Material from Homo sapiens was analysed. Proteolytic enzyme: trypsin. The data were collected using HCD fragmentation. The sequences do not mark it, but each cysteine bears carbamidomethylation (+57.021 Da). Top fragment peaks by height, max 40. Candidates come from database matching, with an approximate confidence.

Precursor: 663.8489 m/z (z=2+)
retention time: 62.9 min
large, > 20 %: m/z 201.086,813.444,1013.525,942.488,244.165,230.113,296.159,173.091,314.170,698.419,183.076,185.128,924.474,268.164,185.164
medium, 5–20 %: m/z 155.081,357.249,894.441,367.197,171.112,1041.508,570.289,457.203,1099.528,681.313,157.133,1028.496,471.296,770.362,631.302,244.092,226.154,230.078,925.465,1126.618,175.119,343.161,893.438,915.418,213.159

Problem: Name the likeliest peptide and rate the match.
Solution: EALAEN[+0.9840]NLNLPK
Chance of being right: 90%
Other possibilities: EALAENN[+0.9840]LNLPK (prob. 5%)
The doubt is over which residue is modified.

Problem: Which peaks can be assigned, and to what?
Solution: 157.133: int(AL-28), 173.091: a2, 183.076: b2-18, 185.128: int(AL), 201.086: b2, 226.154: y2-18, 230.078: int(N[+0.9840]N), 244.165: y2, 296.159: b3-18, 314.170: b3, 343.161: int(N[+0.9840]NL), 357.249: y3, 367.197: b4-18, 457.203: int(N[+0.9840]NLN), 471.296: y4, 698.419: y6, 813.444: y7, 924.474: y8-18, 925.465: y8-17, 942.488: y8, 1013.525: y9, 1126.618: y10